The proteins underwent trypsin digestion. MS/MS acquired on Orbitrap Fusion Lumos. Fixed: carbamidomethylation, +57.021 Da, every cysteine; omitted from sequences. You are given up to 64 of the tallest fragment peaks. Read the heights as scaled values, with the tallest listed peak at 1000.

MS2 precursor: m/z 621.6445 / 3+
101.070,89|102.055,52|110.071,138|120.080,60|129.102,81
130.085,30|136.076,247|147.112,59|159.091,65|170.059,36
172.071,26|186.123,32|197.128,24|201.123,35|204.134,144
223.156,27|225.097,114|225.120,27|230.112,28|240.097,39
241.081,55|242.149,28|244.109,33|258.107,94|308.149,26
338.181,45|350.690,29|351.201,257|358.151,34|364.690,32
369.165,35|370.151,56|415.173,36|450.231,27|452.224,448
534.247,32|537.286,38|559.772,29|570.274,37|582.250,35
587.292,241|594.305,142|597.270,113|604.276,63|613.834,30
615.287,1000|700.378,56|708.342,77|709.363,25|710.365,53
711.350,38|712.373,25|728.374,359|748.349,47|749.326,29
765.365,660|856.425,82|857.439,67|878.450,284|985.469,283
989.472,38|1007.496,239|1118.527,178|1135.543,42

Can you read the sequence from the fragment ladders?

Precursor: m/z 621.6445; charge: 3+; neutral mass: 1861.912 Da.

y-ion series, C-terminus onward, starting at 19.018 (water plus a proton):
y1 147.112: +128.094 = K
y2 204.134: +57.022 = G
y3 351.201: +147.067 = F
y4 537.286: +186.085 = W
y5 594.305: +57.019 = G
y6 708.342: +114.037 = N
y7 765.365: +57.023 = G
y8 878.450: +113.085 = L/I
y9 1007.496: +129.046 = E
y10 1135.543: +128.047 = Q
Mass difference, last y ion to MH+: 727.38 = an open gap

For the b series, read from the N-terminus and start from a proton (1.007):
b2 225.097: +224.090 = a gap, perhaps H + S
b3 338.181: +113.084 = L/I
b4 452.224: +114.043 = N
b5 615.287: +163.063 = Y
b6 728.374: +113.087 = L/I
b7 856.425: +128.051 = Q
b8 985.469: +129.044 = E

The steps fix [224.090]LNYLQELGNGWFGK, where a mass stands for residues that they leave open. Read L as L or I.

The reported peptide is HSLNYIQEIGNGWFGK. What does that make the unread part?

224.090: HS, 224.091 by calculation
The peptide's calculated mass is 1861.911 Da.

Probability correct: 99%
Assigned peaks: 101.070: imm. Q | 102.055: imm. E | 110.071: imm. H | 120.080: imm. F | 129.102: y1-H2O | 130.085: y1-NH3 | 136.076: imm. Y | 147.112: y1 | 159.091: imm. W | 172.071: internal GN | 186.123: y2-H2O | 201.123: internal SL | 204.134: y2 | 225.097: b2 | 230.112: internal QE-CO | 240.097: internal QE-H2O | 242.149: internal IQ | 244.109: internal GW | 258.107: internal QE | 308.149: b5 2+ | 338.181: b3 | 351.201: y3 | 358.151: internal NGW | 364.690: b6 2+ | 415.173: internal GNGW | 452.224: b4 | 537.286: y4 | 559.772: y10-NH3 2+ | 587.292: a5 | 594.305: y5 | 597.270: b5-H2O | 615.287: b5 | 700.378: a6 | 708.342: y6 | 710.365: b6-H2O | 711.350: b6-NH3 | 728.374: b6 | 748.349: y7-NH3 | 765.365: y7 | 856.425: b7 | 878.450: y8 | 985.469: b8 | 989.472: y9-H2O | 1007.496: y9 | 1118.527: y10-NH3 | 1135.543: y10